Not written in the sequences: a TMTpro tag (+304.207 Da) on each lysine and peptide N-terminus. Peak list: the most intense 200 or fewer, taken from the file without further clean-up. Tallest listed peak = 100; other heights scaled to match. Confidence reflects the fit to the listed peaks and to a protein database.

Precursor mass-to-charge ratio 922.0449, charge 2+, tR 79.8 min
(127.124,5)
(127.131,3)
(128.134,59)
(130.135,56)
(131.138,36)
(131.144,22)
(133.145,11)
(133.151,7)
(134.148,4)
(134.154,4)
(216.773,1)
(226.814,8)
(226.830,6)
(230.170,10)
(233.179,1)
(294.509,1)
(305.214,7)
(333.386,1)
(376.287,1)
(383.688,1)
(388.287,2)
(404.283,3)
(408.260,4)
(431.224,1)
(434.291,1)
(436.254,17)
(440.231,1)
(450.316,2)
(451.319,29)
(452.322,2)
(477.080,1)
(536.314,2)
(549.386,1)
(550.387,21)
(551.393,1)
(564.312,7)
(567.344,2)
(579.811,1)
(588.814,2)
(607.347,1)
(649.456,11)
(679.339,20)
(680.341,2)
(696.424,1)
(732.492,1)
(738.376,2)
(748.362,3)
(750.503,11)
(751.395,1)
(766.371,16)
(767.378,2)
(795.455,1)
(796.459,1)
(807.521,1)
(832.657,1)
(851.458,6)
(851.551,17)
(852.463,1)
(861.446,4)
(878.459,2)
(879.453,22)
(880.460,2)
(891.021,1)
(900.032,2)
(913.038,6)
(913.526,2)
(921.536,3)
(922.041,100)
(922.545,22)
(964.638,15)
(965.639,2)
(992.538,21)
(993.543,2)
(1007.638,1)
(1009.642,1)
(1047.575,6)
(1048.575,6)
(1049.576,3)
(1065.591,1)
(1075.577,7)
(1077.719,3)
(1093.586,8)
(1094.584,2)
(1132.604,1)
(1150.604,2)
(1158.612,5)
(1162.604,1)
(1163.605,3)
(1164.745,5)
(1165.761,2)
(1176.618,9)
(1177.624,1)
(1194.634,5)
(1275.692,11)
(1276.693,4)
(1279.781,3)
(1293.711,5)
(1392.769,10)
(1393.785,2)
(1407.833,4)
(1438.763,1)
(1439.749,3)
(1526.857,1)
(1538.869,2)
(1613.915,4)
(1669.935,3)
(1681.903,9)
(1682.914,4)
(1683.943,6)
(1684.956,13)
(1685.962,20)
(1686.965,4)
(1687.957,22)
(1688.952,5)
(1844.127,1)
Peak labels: 451.32 -> y1 +K, 550.39 -> y2 +V, 649.46 -> y3 +V, 750.50 -> y4 +T, 851.55 -> y5 +T, 964.64 -> y6 +L, 1077.72 -> y7 +I, 1164.75 -> y8 +S, 1279.78 -> y9 +D, 1407.83 -> y10 +Q, 436.25 -> b1 +M, 564.31 -> b2 +Q, 679.34 -> b3 +D, 766.37 -> b4 +S, 879.45 -> b5 +I, 992.54 -> b6 +L, 1093.59 -> b7 +T, 1194.63 -> b8 +T, 1293.71 -> b9 +V, 1392.77 -> b10 +V, 434.29 -> y1-NH3, 732.49 -> y4-H2O, 748.36 -> b4-H2O, 861.45 -> b5-H2O, 1075.58 -> b7-H2O, 1176.62 -> b8-H2O, 1275.69 -> b9-H2O, 408.26 -> a1, 536.31 -> a2, 738.38 -> a4, 851.46 -> a5, 1065.59 -> a7, 913.04 -> precursor-H2O++, 913.53 -> precursor-NH3++, 922.04 -> precursor++, 305.21 -> whole tag, 127.12 -> reporter ion, 127.13 -> reporter ion, 128.13 -> reporter ion, 130.14 -> reporter ion, 131.14 -> reporter ion, 131.14 -> reporter ion, 133.15 -> reporter ion, 133.15 -> reporter ion, 134.15 -> reporter ion, 134.15 -> reporter ion, 452.32 -> y1 isotope, 551.39 -> y2 isotope, 680.34 -> b3 isotope, 767.38 -> b4 isotope, 852.46 -> a5 isotope, 880.46 -> b5 isotope, 922.55 -> precursor++ isotope, 965.64 -> y6 isotope, 993.54 -> b6 isotope, 1094.58 -> b7 isotope, 1177.62 -> b8-H2O isotope, 1276.69 -> b9-H2O isotope
Proposed peptide: MQDSILTTVVK
How sure: high
Modifications: only the fixed ones
Molecular formula: C69[13C]14H145N15[15N]4O24S
Bond coverage: 10 of 10
Observed mass: 1842.075 Da
Order not fixed by the main ion series: none

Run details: The protease used was trypsin. Spectra were acquired on Orbitrap Fusion Lumos.